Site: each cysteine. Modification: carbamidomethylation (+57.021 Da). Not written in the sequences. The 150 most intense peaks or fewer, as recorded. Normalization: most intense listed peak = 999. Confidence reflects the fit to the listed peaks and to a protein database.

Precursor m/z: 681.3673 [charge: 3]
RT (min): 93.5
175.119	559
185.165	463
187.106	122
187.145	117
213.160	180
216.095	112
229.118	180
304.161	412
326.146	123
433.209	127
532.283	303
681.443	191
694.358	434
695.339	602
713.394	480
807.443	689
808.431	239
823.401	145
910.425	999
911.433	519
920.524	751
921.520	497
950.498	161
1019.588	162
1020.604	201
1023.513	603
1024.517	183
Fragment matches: y1 at 175.119 | y2 at 304.161 | y3 at 433.209 | y4 at 532.283 | y5 at 695.339 | y6 at 823.401 | y7 at 910.425 | y8 at 1023.513 | b3 at 326.146 | b7 at 694.358 | b8 at 807.443 | b9 at 920.524 | b10 at 1019.588 | int(LV-CO) at 185.165 | int(LV) at 213.160 | int(VE) at 229.118 | y7 iso1 at 911.433 | b9 iso1 at 921.520 | y8 iso1 at 1024.517
ID: STHPSLAILVLSQYVEER
Confidence: 0.99
Modified residues: none
Backbone bonds with an ion: 12 of 17
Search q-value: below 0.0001
Neutral mass: 2041.080 Da
Residues whose order the peaks leave open: S1-H3, P4-A7

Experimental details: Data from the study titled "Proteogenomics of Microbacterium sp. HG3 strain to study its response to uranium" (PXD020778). Species sampled: Microbacterium sp. The sample: strain: HG3. Enzyme: trypsin. Acquisition was done on Q Exactive HF.